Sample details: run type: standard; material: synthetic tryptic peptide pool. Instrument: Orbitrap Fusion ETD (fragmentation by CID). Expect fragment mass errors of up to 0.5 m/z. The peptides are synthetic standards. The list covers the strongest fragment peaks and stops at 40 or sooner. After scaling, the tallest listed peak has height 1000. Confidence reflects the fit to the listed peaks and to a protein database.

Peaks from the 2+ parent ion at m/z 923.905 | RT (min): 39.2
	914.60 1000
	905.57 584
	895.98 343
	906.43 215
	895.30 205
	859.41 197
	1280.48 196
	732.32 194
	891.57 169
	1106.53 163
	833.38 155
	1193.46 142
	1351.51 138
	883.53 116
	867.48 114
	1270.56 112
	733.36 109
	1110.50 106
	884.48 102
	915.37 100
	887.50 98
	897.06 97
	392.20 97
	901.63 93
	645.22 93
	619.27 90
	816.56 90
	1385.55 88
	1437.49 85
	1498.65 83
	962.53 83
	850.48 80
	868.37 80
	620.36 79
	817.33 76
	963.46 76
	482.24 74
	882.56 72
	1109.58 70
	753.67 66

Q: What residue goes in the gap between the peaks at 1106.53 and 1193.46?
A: For a gap of 86.93, the match is serine (S), with residue mass 87.03.

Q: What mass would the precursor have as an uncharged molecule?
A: In daltons, 1845.795, from (m/z − 1.00728) × 2.

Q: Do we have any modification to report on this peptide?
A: Nope.

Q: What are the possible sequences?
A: NYAFASSWSTSYSGYR - 99%

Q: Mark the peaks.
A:
y4	482.24
y5	645.22
y6	732.32
y6 13C	733.36
y7	833.38
precursor-H2O^2	914.60
y9	1106.53
y10	1193.46
y11	1280.48
y12	1351.51
y13	1498.65

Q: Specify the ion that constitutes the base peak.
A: Peak at m/z 914.60, assigned precursor-H2O^2: the whole peptide after loss of water.

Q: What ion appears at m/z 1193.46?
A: The ion y10 accounts for m/z 1193.46: the last 10 residues (SWSTSYSGYR), charge 1+.